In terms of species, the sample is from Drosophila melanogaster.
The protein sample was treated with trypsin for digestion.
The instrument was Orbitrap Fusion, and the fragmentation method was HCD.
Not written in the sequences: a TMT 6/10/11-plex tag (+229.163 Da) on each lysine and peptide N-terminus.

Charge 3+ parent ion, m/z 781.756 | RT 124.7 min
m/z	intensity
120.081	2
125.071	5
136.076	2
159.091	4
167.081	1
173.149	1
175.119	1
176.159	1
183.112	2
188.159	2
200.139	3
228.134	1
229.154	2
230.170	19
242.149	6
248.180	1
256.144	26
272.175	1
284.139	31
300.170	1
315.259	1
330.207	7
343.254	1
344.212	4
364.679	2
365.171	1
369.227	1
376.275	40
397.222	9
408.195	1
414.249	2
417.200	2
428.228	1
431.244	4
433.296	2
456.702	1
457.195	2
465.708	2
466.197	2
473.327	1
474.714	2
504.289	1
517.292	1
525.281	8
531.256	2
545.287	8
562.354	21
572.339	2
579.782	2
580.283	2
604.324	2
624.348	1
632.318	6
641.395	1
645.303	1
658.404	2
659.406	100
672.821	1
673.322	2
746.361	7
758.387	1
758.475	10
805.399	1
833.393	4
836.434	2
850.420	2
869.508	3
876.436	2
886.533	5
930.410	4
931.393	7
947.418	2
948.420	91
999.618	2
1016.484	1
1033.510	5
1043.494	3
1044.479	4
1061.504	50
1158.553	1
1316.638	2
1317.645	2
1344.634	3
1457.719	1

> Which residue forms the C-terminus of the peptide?
K, that is, lysine.

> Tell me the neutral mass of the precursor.
2342.246 Da, i.e. (m/z − 1.00728) × 3.

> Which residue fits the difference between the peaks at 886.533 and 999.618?
The gap is 113.085, which matches leucine or isoleucine (L/I), residue mass 113.084.

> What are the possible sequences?
NSNSNSDLPWLQVPWK (almost certain)

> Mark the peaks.
159.091 W immonium; 200.139 int QV-CO; 228.134 int QV; 230.170 tag ion; 242.149 int LQ; 256.144 int PW-CO; 272.175 int WL-CO; 284.139 int PW; 300.170 int WL; 330.207 y(3) 2+; 344.212 b(1); 376.275 y(1); 397.222 int LPW; 428.228 int WLQ; 431.244 b(2); 517.292 a(3); 525.281 int PWLQ; 545.287 b(3); 562.354 y(2); 604.324 a(4); 624.348 int PWLQV; 632.318 b(4); 641.395 y(3)-H2O; 659.406 y(3); 746.361 b(5); 758.475 y(4); 805.399 a(6); 833.393 b(6); 869.508 y(5)-NH3; 886.533 y(5); 930.410 b(7)-H2O; 931.393 b(7)-NH3; 948.420 b(7); 999.618 y(6); 1033.510 a(8); 1043.494 b(8)-H2O; 1044.479 b(8)-NH3; 1061.504 b(8); 1158.553 b(9); 1316.638 a(10); 1317.645 a(10) M+1; 1344.634 b(10); 1457.719 b(11)

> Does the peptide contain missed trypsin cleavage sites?
The peptide contains none.

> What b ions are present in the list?
b1, b2, b3, b4, b5, b6, b7, b8, b9, b10 and b11.

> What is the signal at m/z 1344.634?
m/z 1344.634 is due to b(10), that is, the first 10 residues (NSNSNSDLPW), charge 1+.